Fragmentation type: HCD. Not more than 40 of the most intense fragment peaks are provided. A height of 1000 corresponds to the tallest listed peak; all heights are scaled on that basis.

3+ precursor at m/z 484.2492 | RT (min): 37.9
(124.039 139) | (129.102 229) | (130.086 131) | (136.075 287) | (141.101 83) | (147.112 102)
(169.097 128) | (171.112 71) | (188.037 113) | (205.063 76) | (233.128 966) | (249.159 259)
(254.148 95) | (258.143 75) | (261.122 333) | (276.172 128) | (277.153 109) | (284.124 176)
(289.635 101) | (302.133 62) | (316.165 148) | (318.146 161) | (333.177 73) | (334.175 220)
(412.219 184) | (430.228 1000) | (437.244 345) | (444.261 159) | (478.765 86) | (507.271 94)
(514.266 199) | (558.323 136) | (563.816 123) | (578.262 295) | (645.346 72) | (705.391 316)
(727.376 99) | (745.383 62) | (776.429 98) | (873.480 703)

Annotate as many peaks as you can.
{"y1 +K": 147.112, "y3 +GE": 333.177, "y4 +P": 430.228, "y5 +K": 558.323, "y6 +F": 705.391, "y7 +A": 776.429, "y8 +P": 873.480, "y8^2": 437.244, "b2 +PY": 261.122, "b5 +LGM(ox)": 578.262, "y1-H2O": 129.102, "y1-NH3": 130.086, "y2-H2O": 258.143, "y4-H2O": 412.219, "b5-CH4SO": 514.266, "a2": 233.128, "int PA-CO": 141.101, "int PA": 169.097, "int LG": 171.112, "int GM(ox)": 205.063, "int YL-CO": 249.159, "int FK": 276.172, "int YL": 277.153, "int PGE": 284.124, "int PAF": 316.165, "int LGM(ox)": 318.146, "int YLG": 334.175, "int PAFK": 444.261, "Imm-Y": 136.075}

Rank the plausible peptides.
PYLGM(ox)PAFKPGEK 99%

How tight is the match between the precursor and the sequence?
m/z (calc) = 484.2515; error = -4.7 ppm.

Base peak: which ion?
The identity of the m/z 430.228 peak is y4: the last 4 residues (PGEK), charge 1+.

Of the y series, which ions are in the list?
y1, y3, y4, y5, y6, y7 and y8.